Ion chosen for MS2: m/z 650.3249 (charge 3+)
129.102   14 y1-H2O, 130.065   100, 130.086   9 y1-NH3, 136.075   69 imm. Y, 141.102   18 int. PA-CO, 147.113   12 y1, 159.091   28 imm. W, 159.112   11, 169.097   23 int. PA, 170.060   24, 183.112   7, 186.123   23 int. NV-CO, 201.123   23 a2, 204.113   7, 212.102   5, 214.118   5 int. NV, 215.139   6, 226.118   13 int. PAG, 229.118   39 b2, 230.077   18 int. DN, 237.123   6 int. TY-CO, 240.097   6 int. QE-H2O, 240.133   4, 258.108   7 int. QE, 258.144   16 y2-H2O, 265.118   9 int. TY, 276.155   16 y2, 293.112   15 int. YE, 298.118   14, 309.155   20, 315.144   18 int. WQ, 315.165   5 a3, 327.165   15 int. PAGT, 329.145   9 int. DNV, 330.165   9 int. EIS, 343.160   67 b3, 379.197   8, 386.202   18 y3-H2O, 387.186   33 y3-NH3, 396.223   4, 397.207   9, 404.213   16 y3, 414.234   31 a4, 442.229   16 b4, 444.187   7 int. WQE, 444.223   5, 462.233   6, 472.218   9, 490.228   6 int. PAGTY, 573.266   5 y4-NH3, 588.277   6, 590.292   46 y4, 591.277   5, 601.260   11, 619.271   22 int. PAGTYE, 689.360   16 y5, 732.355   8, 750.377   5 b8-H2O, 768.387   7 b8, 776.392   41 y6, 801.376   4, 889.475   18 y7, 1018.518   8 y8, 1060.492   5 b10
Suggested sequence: IDNVPAGTYEISVWQEK
Posterior probability: 99%
Mods: none; Formula: C88H133N21O29; Theoretical neutral mass: 1947.9578 Da; Matched intensity: 74%; Cleavages seen: 12 of 16; Neutral mass: 1947.953 Da; Order not shown by the fragments: I1-D2, P5-T8

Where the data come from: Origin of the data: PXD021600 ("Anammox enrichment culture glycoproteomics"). Species listed for the study: Candidatus Kuenenia stuttgartensis and Candidatus Brocadia sapporoensis. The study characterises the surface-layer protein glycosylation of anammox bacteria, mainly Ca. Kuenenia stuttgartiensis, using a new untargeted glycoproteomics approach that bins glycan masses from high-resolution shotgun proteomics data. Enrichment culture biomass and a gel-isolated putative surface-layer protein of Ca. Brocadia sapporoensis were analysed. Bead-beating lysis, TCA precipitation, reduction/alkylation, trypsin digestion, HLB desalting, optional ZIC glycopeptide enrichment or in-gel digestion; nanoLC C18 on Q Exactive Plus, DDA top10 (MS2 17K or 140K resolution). Sample details: material: enrichment culture biomass. The digest was prepared with trypsin. Method used for fragmentation: HCD.